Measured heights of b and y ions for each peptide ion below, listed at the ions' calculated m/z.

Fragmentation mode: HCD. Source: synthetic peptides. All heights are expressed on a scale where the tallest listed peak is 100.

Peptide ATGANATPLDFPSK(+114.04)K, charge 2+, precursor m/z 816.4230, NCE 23
147.113[2] y1
301.151[5] b4
415.194[10] b5
486.231[9] b6
573.336[17] y4
587.278[20] b7
666.351[6] y11(2+)
701.870[3] y12(2+)
720.404[13] y5
730.381[10] y13(2+)
780.904[4] y14(2+)
835.431[6] y6
912.442[5] b10
1045.568[100] y8
1059.510[5] b11
1146.615[24] y9
1217.652[10] y10
1331.695[9] y11

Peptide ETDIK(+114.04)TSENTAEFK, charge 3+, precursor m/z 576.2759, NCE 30
147.113[30] y1
231.098[17] b2
294.181[96] y2
298.158[4] y5(2+)
346.124[16] b3
355.179[4] y6(2+)
423.224[33] y3
459.209[6] b4
463.217[5] y8(2+)
494.261[70] y4
513.741[6] y9(2+)
595.309[63] y5
617.283[13] b10(2+)
634.810[82] y10(2+)
691.352[29] y11(2+)
709.352[100] y6
748.865[6] y12(2+)
799.389[3] y13(2+)
802.394[3] b6
838.394[46] y7
889.426[3] b7
925.426[61] y8
1018.469[2] b8
1026.474[46] y9
1268.612[3] y10

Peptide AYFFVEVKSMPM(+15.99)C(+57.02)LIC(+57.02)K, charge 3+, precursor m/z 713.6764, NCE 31
147.113[21] y1
235.108[100] b2
307.143[45] y2
382.176[39] b3
420.228[14] y3
469.219[27] y7(2+)
529.245[3] b4
533.312[3] y4
642.303[22] y10(2+)
691.837[27] y11(2+)
693.342[18] y5
756.358[21] y12(2+)
757.356[15] b6
805.892[47] y13(2+)
879.427[34] y14(2+)
937.430[69] y7
952.961[27] y15(2+)
1068.471[11] y8
1071.551[8] b9
1155.503[34] y9
1283.598[13] y10

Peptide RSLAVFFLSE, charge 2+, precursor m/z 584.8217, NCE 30
148.060[34] y1
235.092[100] y2
337.703[8] b6(2+)
348.177[10] y3
411.237[14] b7(2+)
428.262[4] b4
467.779[1] b8(2+)
495.245[4] y4
511.295[5] b9(2+)
527.330[30] b5
674.398[71] b6
821.467[94] b7
934.551[68] b8
1021.583[13] b9

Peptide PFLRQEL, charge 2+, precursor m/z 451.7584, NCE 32
132.102[24] y1
245.128[13] b2
257.660[1] b4(2+)
321.690[3] b5(2+)
358.213[2] b3
386.211[8] b6(2+)
389.203[1] y3
514.314[4] b4
545.304[20] y4
642.372[4] b5
658.388[67] y5
771.415[17] b6
805.457[100] y6

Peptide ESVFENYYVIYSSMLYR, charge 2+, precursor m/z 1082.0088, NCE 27
175.119[7] y1
316.150[8] b3
338.182[6] y2
451.266[4] y3
463.219[4] b4
582.307[4] y4
669.339[15] y5
756.371[48] y6
869.368[7] b7
919.434[83] y7
1032.518[96] y8
1131.587[83] y9
1294.650[100] y10
1457.713[42] y11
1571.756[44] y12
1700.799[25] y13
1847.867[6] y14

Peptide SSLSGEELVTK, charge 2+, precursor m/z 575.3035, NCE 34
147.113[21] y1
175.071[23] b2
248.160[37] y2
288.155[7] b3
347.229[25] y3
375.187[4] b4
460.313[12] y4
589.356[13] y5
718.398[9] y6
775.420[47] y7
862.452[100] y8
975.536[16] y9
1062.568[2] y10

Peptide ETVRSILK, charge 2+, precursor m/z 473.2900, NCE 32
147.113[86] y1
231.098[4] b2
260.197[30] y2
343.695[3] b6(2+)
373.281[2] y3
408.769[11] y7(2+)
460.313[4] y4
486.267[7] b4
573.299[31] b5
616.414[8] y5
686.383[100] b6
715.482[19] y6
799.467[100] b7
816.530[16] y7

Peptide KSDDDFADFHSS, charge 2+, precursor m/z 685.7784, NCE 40
106.050[9] y1
193.082[9] y2
216.134[24] b2
330.141[100] y3
331.161[29] b3
446.188[35] b4
477.209[18] y4
561.215[32] b5
592.236[9] y5
663.273[15] y6
708.284[29] b6
779.321[29] b7
810.342[12] y7
894.348[62] b8
1041.416[24] b9

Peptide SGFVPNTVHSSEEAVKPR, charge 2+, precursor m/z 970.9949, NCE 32
175.119[3] y1
272.172[9] y2
292.129[56] b3
391.198[5] b4
400.267[9] y3
488.250[1] b5
499.335[2] y4
570.294[7] y10(2+)
570.372[8] y5
670.352[3] y12(2+)
699.415[4] y6
703.341[2] b7
727.373[4] y13(2+)
775.900[100] y14(2+)
825.434[11] y15(2+)
828.457[2] y7
915.489[12] y8
939.468[3] b9
1002.521[29] y9
1026.500[2] b10
1139.580[57] y10
1238.649[13] y11
1339.696[10] y12
1371.618[1] b13
1453.739[9] y13
1541.723[3] b15
1550.792[81] y14

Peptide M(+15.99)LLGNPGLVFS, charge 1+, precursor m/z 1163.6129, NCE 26
261.127[5] b2
374.211[9] b3
431.232[2] b4
545.275[16] b5
619.345[100] y6
642.328[3] b6
699.349[6] b7
733.388[4] y7
790.409[3] y8
812.433[22] b8
903.493[3] y9
911.502[32] b9
1058.570[11] b10